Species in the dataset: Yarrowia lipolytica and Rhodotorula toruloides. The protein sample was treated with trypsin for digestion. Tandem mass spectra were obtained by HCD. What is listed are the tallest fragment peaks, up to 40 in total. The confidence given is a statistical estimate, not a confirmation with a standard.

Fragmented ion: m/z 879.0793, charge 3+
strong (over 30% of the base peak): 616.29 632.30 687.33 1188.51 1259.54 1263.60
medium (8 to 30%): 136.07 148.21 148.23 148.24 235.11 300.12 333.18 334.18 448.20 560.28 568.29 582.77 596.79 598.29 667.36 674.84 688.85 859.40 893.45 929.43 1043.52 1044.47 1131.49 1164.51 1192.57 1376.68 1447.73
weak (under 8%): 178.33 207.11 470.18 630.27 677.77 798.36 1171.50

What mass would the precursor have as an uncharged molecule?
Taking the proton mass 1.00728 off the m/z and then multiplying by 3 gives 2634.216 Da.

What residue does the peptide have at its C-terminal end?
It is lysine (K).

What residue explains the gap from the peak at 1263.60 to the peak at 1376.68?
Between the peaks lies a gap of 113.08, matching leucine or isoleucine (L/I), for which the residue mass is 113.08.

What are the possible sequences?
1. YAVPHVPEPSDALAGSDNQAPADADK [high, 99%]

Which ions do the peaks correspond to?
333.18: y3
448.20: y4
616.29: y6
687.33: y7
929.43: y9
1044.47: y10
1131.49: y11
1188.51: y12
1259.54: y13
630.27: y13^2
235.11: b2
568.29: b5
667.36: b6
334.18: b6^2
893.45: b8
1192.57: b11
596.79: b11^2
1263.60: b12
632.30: b12^2
1376.68: b13
688.85: b13^2
1447.73: b14
598.29: y6-H2O
798.36: y8-NH3
1171.50: y12-NH3
207.11: a2
470.18: internal-PADAD
560.28: internal-PHVPE
136.07: imm. Y

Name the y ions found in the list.
y3, y4, y6, y7, y9, y10, y11, y12 and y13.